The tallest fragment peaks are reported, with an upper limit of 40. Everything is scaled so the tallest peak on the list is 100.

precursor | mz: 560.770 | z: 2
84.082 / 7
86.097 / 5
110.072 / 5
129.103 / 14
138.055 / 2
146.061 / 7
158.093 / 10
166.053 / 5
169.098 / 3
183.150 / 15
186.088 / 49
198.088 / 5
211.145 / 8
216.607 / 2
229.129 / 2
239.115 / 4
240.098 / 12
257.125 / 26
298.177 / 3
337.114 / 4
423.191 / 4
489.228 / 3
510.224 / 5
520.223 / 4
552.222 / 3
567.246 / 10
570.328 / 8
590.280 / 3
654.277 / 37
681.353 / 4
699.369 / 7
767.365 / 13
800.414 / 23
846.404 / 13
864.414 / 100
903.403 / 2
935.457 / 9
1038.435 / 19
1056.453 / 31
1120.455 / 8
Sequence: NAAPLSGSKEM(ox)
Confidence: very high
Chemical formula: C45H77N13O18S
Calculated monoisotopic mass: 1119.5230 Da
Intensity explained: 75%
Backbone bonds with an ion: 8 of 10
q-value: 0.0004
From protein: Pre-mRNA-splicing factor SLU7 (SLU7, O95391)
Neutral mass: 1119.525 Da
Fragment ions:
m/z 84.082: K-NH3 immonium
m/z 86.097: L/I immonium
m/z 158.093: a2
m/z 166.053: y1
m/z 169.098: int(AP)
m/z 183.150: int(PL-CO)
m/z 186.088: b2
m/z 211.145: int(PL)
m/z 229.129: a3
m/z 239.115: b3-H2O
m/z 240.098: b3-NH3
m/z 257.125: b3
m/z 298.177: int(PLS)
m/z 423.191: y3
m/z 510.224: y4
m/z 567.246: y5
m/z 570.328: int(PLSGSK)
m/z 590.280: y6-CH4SO
m/z 654.277: y6
m/z 767.365: y7
m/z 800.414: y8-CH4SO
m/z 846.404: y8-H2O
m/z 864.414: y8
m/z 935.457: y9

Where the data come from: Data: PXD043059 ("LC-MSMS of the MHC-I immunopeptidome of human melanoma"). Sample: Homo sapiens. The sample: extract: MHC class I immunoprecipitated peptides. Protease digestion: not performed. Acquisition instrument: orbitrap.